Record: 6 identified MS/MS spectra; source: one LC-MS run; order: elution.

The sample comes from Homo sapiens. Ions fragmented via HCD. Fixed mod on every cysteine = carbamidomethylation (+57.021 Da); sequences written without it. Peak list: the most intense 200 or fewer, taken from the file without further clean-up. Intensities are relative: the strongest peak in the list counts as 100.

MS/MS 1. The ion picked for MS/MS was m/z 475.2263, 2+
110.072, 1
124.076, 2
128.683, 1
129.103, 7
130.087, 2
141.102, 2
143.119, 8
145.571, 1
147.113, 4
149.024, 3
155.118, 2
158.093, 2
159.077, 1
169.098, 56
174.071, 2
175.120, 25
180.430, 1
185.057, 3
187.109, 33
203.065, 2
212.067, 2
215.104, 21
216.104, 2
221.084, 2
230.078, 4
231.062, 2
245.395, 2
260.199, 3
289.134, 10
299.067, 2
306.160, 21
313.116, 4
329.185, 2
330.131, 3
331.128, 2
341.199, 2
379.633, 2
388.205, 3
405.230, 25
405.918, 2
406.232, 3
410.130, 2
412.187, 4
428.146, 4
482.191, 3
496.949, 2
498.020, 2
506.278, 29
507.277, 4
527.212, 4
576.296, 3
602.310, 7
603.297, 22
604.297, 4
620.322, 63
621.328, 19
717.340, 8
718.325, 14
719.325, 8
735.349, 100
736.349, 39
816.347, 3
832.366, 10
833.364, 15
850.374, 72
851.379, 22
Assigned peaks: 175.12 [y1 +R]; 306.16 [y2 +M]; 405.23 [y3 +V]; 506.28 [y4 +T]; 620.32 [y5 +N]; 735.35 [y6 +D]; 850.37 [y7 +D]; 215.10 [b2 +VD]; 330.13 [b3 +D]; 158.09 [y1-NH3]; 289.13 [y2-NH3]; 388.21 [y3-NH3]; 602.31 [y5-H2O]; 603.30 [y5-NH3]; 717.34 [y6-H2O]; 718.33 [y6-NH3]; 832.37 [y7-H2O]; 527.21 [b5-H2O]; 187.11 [a2]; 203.07 [internal DD-CO]; 230.08 [internal DN]; 231.06 [internal DD]; 313.12 [internal DNT-H2O]; 331.13 [internal DNT]; 406.23 [y3 iso1]; 507.28 [y4 iso1]; 604.30 [y5-NH3 iso1]; 621.33 [y5 iso1]; 719.33 [y6-NH3 iso1]; 736.35 [y6 iso1]; 851.38 [y7 iso1]
Peptide call: VDDNTVMR
Posterior probability: 0.99
Precursor neutral mass: 948.438 Da

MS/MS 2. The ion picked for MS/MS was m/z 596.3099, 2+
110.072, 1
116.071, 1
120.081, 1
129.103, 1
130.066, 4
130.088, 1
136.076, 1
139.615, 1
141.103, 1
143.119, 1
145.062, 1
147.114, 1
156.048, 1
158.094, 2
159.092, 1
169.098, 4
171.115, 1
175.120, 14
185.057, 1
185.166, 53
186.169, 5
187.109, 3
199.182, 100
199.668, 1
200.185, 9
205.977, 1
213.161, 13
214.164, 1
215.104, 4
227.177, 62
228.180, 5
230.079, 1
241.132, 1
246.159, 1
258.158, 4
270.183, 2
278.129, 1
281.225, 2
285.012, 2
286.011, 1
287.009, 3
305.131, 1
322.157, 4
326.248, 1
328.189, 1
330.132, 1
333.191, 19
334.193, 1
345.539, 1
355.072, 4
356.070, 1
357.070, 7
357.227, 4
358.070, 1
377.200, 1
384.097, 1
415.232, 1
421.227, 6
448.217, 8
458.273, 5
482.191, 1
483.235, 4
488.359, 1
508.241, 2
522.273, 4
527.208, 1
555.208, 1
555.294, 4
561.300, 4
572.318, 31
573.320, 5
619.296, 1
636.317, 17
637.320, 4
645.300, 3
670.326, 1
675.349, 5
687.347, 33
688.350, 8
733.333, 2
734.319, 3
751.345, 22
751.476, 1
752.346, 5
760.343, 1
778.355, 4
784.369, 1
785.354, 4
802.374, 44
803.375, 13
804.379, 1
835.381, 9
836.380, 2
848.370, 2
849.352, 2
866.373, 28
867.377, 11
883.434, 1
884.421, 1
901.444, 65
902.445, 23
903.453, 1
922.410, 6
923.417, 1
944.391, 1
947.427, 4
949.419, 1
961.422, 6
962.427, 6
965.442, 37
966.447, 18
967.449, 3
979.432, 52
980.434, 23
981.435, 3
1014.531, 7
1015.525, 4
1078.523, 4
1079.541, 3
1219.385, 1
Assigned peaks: 175.12 [y1 +R]; 322.16 [y2 +M[Oxidation]]; 421.23 [y3 +V]; 522.27 [y4 +T]; 636.32 [y5 +N]; 751.35 [y6 +D]; 866.37 [y7 +D]; 965.44 [y8 +V]; 1078.52 [y9 +L]; 227.18 [b2 +IL]; 326.25 [b3 +V]; 158.09 [y1-NH3]; 258.16 [y2-CH4SO]; 305.13 [y2-NH3]; 357.23 [y3-CH4SO]; 458.27 [y4-CH4SO]; 572.32 [y5-CH4SO]; 619.30 [y5-NH3]; 687.35 [y6-CH4SO]; 733.33 [y6-H2O]; 734.32 [y6-NH3]; 802.37 [y7-CH4SO]; 848.37 [y7-H2O]; 849.35 [y7-NH3]; 901.44 [y8-CH4SO]; 947.43 [y8-H2O]; 1014.53 [y9-CH4SO]; 199.18 [a2]; 185.17 [internal LV-CO]; 187.11 [internal VD-CO]; 213.16 [internal LV]; 215.10 [internal VD]; 230.08 [internal DN]; 328.19 [internal LVD]; 330.13 [internal VDD]; 186.17 [internal LV-CO iso1]; 200.19 [a2 iso1]; 214.16 [internal LV iso1]; 228.18 [b2 iso1]; 573.32 [y5-CH4SO iso1]; 637.32 [y5 iso1]; 688.35 [y6-CH4SO iso1]; 752.35 [y6 iso1]; 803.38 [y7-CH4SO iso1]; 804.38 [y7-CH4SO iso2]; 867.38 [y7 iso1]; 902.45 [y8-CH4SO iso1]; 903.45 [y8-CH4SO iso2]; 966.45 [y8 iso1]; 967.45 [y8 iso2]
Peptide call: ILVDDNTVM[Oxidation]R
Posterior probability: 0.99
Precursor neutral mass: 1190.605 Da

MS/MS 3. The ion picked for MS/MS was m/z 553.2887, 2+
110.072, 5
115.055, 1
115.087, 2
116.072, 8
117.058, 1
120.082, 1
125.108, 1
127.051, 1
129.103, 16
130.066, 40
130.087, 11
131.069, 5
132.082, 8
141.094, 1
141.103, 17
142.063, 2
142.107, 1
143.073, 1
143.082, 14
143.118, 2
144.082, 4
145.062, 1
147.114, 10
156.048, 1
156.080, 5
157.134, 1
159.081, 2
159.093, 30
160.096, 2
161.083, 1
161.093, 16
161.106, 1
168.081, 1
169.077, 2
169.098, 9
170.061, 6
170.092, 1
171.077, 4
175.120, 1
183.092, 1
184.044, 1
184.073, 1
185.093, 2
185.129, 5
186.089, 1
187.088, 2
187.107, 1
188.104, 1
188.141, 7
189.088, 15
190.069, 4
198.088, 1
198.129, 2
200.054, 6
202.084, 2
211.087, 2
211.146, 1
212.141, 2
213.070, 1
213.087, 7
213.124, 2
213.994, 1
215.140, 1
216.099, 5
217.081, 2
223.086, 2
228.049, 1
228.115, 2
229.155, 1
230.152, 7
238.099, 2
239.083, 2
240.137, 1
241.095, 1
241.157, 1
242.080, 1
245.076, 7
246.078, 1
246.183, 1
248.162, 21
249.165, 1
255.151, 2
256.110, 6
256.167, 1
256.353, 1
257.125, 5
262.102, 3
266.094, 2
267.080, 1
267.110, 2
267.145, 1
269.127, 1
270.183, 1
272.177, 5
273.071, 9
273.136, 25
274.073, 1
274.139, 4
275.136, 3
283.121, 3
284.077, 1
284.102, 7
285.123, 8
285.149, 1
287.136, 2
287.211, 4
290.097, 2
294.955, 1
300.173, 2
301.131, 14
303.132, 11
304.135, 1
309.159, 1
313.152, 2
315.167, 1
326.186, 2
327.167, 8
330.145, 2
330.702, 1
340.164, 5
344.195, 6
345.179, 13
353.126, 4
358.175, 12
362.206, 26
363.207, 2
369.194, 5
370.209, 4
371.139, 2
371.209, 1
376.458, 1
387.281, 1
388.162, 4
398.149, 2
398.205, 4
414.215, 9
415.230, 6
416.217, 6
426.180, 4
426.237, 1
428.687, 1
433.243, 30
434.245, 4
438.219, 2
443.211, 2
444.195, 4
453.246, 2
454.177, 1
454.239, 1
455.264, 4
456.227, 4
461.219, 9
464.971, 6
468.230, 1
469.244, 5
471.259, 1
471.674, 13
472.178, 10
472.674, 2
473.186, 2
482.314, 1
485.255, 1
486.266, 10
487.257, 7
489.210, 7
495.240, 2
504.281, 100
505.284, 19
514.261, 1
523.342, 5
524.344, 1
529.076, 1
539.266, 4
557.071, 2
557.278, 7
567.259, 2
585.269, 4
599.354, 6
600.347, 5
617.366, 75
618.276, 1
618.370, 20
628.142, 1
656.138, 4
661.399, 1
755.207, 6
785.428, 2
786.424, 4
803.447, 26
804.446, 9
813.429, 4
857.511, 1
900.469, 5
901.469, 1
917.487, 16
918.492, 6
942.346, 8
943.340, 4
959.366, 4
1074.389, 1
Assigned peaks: 147.11 [y1 +K]; 248.16 [y2 +T]; 362.21 [y3 +N]; 433.24 [y4 +A]; 504.28 [y5 +A]; 617.37 [y6 +I]; 803.45 [y7 +W]; 917.49 [y8 +N]; 189.09 [b2 +TS]; 303.13 [b3 +N]; 489.21 [b4 +W]; 129.10 [y1-H2O]; 130.09 [y1-NH3]; 230.15 [y2-H2O]; 344.20 [y3-H2O]; 345.18 [y3-NH3]; 415.23 [y4-H2O]; 416.22 [y4-NH3]; 486.27 [y5-H2O]; 487.26 [y5-NH3]; 599.35 [y6-H2O]; 785.43 [y7-H2O]; 786.42 [y7-NH3]; 900.47 [y8-NH3]; 171.08 [b2-H2O]; 285.12 [b3-H2O]; 585.27 [b5-NH3]; 161.09 [a2]; 275.14 [a3]; 461.22 [a4]; 115.09 [internal AA-CO]; 143.08 [internal AA]; 157.13 [internal IA-CO]; 184.07 [internal SN-H2O]; 185.13 [internal IA]; 186.09 [internal AN]; 188.10 [internal NT-CO]; 198.09 [internal NT-H2O]; 202.08 [internal SN]; 216.10 [internal NT]; 256.17 [internal IAA]; 257.13 [internal AAN]; 269.13 [internal ANT-H2O]; 272.18 [internal WI-CO]; 273.14 [internal NW-CO]; 287.14 [internal ANT]; 300.17 [internal WI]; 301.13 [internal NW]; 358.18 [internal AANT]; 370.21 [internal IAAN]; 371.21 [internal WIA]; 388.16 [internal SNW]; 414.22 [internal NWI]; 485.26 [internal NWIA]; 159.09 [W immonium]; 160.10 [W immonium iso1]; 249.17 [y2 iso1]; 274.14 [internal NW-CO iso1]; 304.14 [b3 iso1]; 363.21 [y3 iso1]; 434.25 [y4 iso1]; 505.28 [y5 iso1]; 618.37 [y6 iso1]; 804.45 [y7 iso1]; 901.47 [y8-NH3 iso1]; 918.49 [y8 iso1]
Peptide call: TSNWIAANTK
Posterior probability: 0.99
Precursor neutral mass: 1104.563 Da

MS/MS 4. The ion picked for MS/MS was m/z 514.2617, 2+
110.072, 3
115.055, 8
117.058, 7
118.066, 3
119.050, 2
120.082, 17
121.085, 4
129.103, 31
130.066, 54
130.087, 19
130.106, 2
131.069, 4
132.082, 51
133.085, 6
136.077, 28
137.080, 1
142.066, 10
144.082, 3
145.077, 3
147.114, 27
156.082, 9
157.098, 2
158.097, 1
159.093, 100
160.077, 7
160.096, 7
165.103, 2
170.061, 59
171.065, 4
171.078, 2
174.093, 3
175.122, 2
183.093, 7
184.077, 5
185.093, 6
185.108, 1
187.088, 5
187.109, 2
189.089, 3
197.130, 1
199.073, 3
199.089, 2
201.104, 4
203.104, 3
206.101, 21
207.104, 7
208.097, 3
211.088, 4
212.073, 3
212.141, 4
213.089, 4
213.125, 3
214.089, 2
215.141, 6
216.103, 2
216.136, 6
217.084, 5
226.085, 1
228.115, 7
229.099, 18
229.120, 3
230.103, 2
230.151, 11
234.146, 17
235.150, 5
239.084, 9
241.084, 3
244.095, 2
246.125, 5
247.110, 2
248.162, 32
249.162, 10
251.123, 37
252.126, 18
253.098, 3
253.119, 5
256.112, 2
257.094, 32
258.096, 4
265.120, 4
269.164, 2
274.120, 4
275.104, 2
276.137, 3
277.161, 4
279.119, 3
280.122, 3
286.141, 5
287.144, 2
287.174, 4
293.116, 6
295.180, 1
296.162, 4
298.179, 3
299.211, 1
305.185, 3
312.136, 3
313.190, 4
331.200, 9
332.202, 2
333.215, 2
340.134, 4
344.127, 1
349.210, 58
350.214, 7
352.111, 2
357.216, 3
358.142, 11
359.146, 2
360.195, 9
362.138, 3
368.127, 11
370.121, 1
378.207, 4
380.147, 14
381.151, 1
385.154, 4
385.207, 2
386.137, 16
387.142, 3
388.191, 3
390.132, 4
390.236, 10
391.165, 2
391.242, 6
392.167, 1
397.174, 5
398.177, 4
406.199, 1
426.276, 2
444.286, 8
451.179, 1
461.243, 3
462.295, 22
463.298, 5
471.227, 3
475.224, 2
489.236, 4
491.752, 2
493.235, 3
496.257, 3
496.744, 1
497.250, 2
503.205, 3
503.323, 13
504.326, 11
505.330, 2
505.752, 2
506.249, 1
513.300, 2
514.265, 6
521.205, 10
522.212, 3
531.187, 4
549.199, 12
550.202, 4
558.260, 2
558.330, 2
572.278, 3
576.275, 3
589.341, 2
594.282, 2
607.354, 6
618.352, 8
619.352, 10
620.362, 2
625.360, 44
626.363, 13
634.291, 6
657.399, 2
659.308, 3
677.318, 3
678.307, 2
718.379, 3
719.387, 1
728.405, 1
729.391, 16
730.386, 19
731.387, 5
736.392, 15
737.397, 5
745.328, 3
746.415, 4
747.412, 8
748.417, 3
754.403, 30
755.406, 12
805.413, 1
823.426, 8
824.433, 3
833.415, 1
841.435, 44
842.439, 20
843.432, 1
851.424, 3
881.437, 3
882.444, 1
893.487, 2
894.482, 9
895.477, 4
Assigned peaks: 147.11 [y1 +K]; 248.16 [y2 +T]; 349.21 [y3 +T]; 462.30 [y4 +L]; 625.36 [y5 +Y]; 754.40 [y6 +E]; 841.44 [y7 +S]; 274.12 [b2 +WS]; 129.10 [y1-H2O]; 130.09 [y1-NH3]; 230.15 [y2-H2O]; 331.20 [y3-H2O]; 444.29 [y4-H2O]; 607.35 [y5-H2O]; 736.39 [y6-H2O]; 823.43 [y7-H2O]; 256.11 [b2-H2O]; 385.15 [b3-H2O]; 246.13 [a2]; 505.75 [precursor-NH3^2]; 514.27 [precursor^2]; 360.20 [internal YLT-H2O]; 362.14 [internal SEY-H2O]; 378.21 [internal YLT]; 380.15 [internal SEY]; 388.19 [internal EYL-H2O]; 406.20 [internal EYL]; 493.24 [internal SEYL]; 136.08 [Y immonium]; 159.09 [W immonium]; 130.11 [y1-H2O iso1]; 137.08 [Y immonium iso1]; 160.10 [W immonium iso1]; 332.20 [y3-H2O iso1]; 350.21 [y3 iso1]; 381.15 [internal SEY iso1]; 463.30 [y4 iso1]; 506.25 [precursor-NH3^2 iso1]; 626.36 [y5 iso1]; 737.40 [y6-H2O iso1]; 755.41 [y6 iso1]; 824.43 [y7-H2O iso1]; 842.44 [y7 iso1]
Peptide call: WSEYLTTK
Posterior probability: 0.99
Precursor neutral mass: 1026.509 Da
Probable co-eluting peptide: MFQDIGVSK (2+, m/z 512.76): 234.15 [y2]; 279.12 [b2]; 333.22 [y3]; 390.24 [y4]; 503.32 [y5]; 618.35 [y6]

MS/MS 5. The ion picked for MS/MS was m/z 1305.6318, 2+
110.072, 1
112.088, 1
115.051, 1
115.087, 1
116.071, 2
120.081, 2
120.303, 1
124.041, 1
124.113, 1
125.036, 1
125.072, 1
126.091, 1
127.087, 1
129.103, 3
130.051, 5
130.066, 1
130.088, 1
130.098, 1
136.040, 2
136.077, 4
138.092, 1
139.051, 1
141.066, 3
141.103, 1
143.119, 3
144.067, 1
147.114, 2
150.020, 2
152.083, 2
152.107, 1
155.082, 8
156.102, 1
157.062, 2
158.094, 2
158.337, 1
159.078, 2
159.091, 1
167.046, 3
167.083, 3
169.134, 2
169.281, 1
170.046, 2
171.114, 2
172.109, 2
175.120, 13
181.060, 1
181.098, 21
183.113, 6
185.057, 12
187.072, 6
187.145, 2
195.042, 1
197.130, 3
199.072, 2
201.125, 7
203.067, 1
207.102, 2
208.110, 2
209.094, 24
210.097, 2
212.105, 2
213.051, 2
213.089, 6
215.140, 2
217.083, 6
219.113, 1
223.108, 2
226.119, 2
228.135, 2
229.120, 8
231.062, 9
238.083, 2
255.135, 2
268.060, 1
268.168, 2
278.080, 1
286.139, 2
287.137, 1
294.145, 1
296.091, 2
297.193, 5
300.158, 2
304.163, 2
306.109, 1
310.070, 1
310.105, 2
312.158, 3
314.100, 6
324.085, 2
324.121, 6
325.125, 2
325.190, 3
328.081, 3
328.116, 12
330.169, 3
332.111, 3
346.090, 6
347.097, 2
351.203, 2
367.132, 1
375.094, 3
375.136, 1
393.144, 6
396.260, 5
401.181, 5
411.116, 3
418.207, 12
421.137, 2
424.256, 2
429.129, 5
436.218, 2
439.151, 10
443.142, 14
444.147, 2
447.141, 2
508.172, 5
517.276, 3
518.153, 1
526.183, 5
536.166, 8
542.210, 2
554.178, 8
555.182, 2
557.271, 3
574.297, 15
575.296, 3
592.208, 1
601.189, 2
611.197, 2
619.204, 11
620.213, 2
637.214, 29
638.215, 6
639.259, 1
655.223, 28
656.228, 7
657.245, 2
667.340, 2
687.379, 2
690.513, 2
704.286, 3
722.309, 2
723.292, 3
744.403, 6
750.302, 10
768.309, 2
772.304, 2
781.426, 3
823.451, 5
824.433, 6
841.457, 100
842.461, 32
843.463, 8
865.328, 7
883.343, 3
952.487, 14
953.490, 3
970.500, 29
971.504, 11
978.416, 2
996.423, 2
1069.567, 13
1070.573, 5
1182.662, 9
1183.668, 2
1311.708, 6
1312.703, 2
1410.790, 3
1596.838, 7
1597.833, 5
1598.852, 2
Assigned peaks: 175.12 [y1 +R]; 304.16 [y2 +E]; 418.21 [y4 +GG]; 517.28 [y5 +V]; 574.30 [y6 +G]; 687.38 [y7 +L]; 744.40 [y8 +G]; 841.46 [y9 +P]; 970.50 [y10 +E]; 1069.57 [y11 +V]; 1182.66 [y12 +L]; 1311.71 [y13 +E]; 1596.84 [y16 +GEV]; 158.09 [y1-NH3]; 287.14 [y2-NH3]; 401.18 [y4-NH3]; 557.27 [y6-NH3]; 823.45 [y9-H2O]; 824.43 [y9-NH3]; 952.49 [y10-H2O]; 209.09 [b2-H2O]; 324.12 [b3-H2O]; 439.15 [b4-H2O]; 554.18 [b5-H2O]; 655.22 [b6-H2O]; 768.31 [b7-H2O]; 883.34 [b8-H2O]; 996.42 [b9-H2O]; 115.05 [internal GG]; 127.09 [internal PG-CO]; 143.12 [internal LG-CO]; 155.08 [internal PG]; 159.08 [internal GE-CO]; 171.11 [internal LG]; 187.07 [internal GE]; 187.15 [internal TL-CO]; 197.13 [internal TL-H2O]; 199.07 [internal DT-H2O]; 201.13 [internal LD-CO]; 203.07 [internal DD-CO]; 213.09 [internal PD]; 215.14 [internal TL]; 217.08 [internal DT]; 228.14 [internal GLG]; 229.12 [internal LD]; 231.06 [internal DD]; 268.17 [internal PGL]; 286.14 [internal DLG]; 300.16 [internal LGE]; 312.16 [internal DTL-H2O]; 314.10 [internal DDT-H2O]; 325.19 [internal PGLG]; 328.12 [internal PDD]; 330.17 [internal DTL]; 332.11 [internal DDT]; 346.09 [internal DDD]; 424.26 [internal PGLGV]; 443.14 [internal PDDD]; 447.14 [internal DDDT]; 112.09 [R-NH3 immonium]; 210.10 [b2-H2O iso1]; 325.13 [b3-H2O iso1]; 347.10 [internal DDD iso1]; 444.15 [internal PDDD iso1]; 555.18 [b5-H2O iso1]; 575.30 [y6 iso1]; 656.23 [b6-H2O iso1]; 842.46 [y9 iso1]; 843.46 [y9 iso2]; 953.49 [y10-H2O iso1]; 971.50 [y10 iso1]; 1070.57 [y11 iso1]; 1183.67 [y12 iso1]; 1312.70 [y13 iso1]; 1597.83 [y16 iso1]
Peptide call: EPDDDTLDLGEVELVEPGLGVGGER
Posterior probability: 0.99
Precursor neutral mass: 2609.249 Da

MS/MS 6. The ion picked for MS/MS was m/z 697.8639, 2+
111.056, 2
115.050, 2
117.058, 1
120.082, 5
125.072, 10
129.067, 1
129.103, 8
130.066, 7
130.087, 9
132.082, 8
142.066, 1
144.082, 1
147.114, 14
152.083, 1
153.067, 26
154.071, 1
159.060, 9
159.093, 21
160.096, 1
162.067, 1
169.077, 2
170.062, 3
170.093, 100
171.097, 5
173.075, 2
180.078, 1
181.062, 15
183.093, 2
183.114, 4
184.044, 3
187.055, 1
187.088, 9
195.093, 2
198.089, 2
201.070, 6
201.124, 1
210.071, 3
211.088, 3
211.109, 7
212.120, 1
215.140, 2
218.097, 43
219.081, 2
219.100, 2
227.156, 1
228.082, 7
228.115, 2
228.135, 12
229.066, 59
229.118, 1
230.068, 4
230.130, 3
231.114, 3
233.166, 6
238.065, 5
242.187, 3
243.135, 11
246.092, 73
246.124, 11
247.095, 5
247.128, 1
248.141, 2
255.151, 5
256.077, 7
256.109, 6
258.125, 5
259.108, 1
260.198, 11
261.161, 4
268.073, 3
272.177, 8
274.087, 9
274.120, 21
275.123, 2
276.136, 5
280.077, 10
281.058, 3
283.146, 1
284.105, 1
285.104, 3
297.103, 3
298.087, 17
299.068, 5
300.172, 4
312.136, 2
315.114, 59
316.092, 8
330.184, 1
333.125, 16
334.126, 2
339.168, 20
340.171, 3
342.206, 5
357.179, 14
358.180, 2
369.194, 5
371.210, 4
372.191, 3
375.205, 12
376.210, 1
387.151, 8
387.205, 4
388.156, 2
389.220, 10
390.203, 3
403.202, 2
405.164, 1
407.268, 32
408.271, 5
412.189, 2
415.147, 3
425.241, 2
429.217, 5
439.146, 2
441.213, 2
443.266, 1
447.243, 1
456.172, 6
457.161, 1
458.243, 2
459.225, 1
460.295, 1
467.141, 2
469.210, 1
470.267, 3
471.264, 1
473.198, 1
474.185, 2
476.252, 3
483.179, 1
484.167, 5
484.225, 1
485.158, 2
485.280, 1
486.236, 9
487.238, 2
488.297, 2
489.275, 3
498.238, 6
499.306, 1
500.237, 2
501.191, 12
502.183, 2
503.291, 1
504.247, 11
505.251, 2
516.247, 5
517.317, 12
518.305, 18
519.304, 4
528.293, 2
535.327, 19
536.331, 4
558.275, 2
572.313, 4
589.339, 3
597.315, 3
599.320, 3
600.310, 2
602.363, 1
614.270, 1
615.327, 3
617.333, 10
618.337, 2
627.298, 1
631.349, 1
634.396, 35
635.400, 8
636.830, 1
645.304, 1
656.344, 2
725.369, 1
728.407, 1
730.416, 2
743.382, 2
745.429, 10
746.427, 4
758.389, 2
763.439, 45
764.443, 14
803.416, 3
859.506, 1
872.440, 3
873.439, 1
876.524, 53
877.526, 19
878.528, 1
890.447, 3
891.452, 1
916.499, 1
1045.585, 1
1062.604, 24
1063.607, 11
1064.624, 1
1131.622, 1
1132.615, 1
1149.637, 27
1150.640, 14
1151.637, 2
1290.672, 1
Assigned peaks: 147.11 [y1 +K]; 260.20 [y2 +L]; 407.27 [y3 +F]; 535.33 [y4 +Q]; 634.40 [y5 +V]; 763.44 [y6 +E]; 876.52 [y7 +I]; 1062.60 [y8 +W]; 1149.64 [y9 +S]; 246.09 [b2 +NM]; 333.13 [b3 +S]; 129.10 [y1-H2O]; 130.09 [y1-NH3]; 242.19 [y2-H2O]; 517.32 [y4-H2O]; 518.31 [y4-NH3]; 745.43 [y6-H2O]; 859.51 [y7-NH3]; 1045.59 [y8-NH3]; 1131.62 [y9-H2O]; 228.08 [b2-H2O]; 229.07 [b2-NH3]; 315.11 [b3-H2O]; 501.19 [b4-H2O]; 502.18 [b4-NH3]; 218.10 [a2]; 201.07 [internal MS-H2O]; 201.12 [internal EV-CO]; 211.11 [internal EV-H2O]; 215.14 [internal IE-CO]; 219.08 [internal MS]; 228.14 [internal VQ]; 229.12 [internal EV]; 233.17 [internal FL-CO]; 243.14 [internal IE]; 246.12 [internal SW-CO]; 248.14 [internal QF-CO]; 256.11 [internal SW-H2O]; 261.16 [internal FL]; 272.18 [internal WI-CO]; 274.12 [internal SW]; 276.14 [internal QF]; 300.17 [internal WI]; 339.17 [internal EVQ-H2O]; 342.21 [internal IEV]; 357.18 [internal EVQ]; 369.19 [internal SWI-H2O]; 375.21 [internal VQF]; 387.15 [internal MSW-H2O]; 387.21 [internal SWI]; 389.22 [internal QFL]; 405.16 [internal MSW]; 429.22 [internal WIE]; 470.27 [internal IEVQ]; 504.25 [internal EVQF]; 516.25 [internal SWIE]; 120.08 [F immonium]; 159.09 [W immonium]; 160.10 [W immonium iso1]; 219.10 [a2 iso1]; 230.07 [b2-NH3 iso1]; 247.10 [b2 iso1]; 247.13 [internal SW-CO iso1]; 275.12 [internal SW iso1]; 334.13 [b3 iso1]; 340.17 [internal EVQ-H2O iso1]; 358.18 [internal EVQ iso1]; 376.21 [internal VQF iso1]; 388.16 [internal MSW-H2O iso1]; 408.27 [y3 iso1]; 505.25 [internal EVQF iso1]; 519.30 [y4-NH3 iso1]; 536.33 [y4 iso1]; 635.40 [y5 iso1]; 746.43 [y6-H2O iso1]; 764.44 [y6 iso1]; 877.53 [y7 iso1]; 878.53 [y7 iso2]; 1063.61 [y8 iso1]; 1150.64 [y9 iso1]; 1151.64 [y9 iso2]
Peptide call: NMSWIEVQFLK
Posterior probability: 0.99
Precursor neutral mass: 1393.713 Da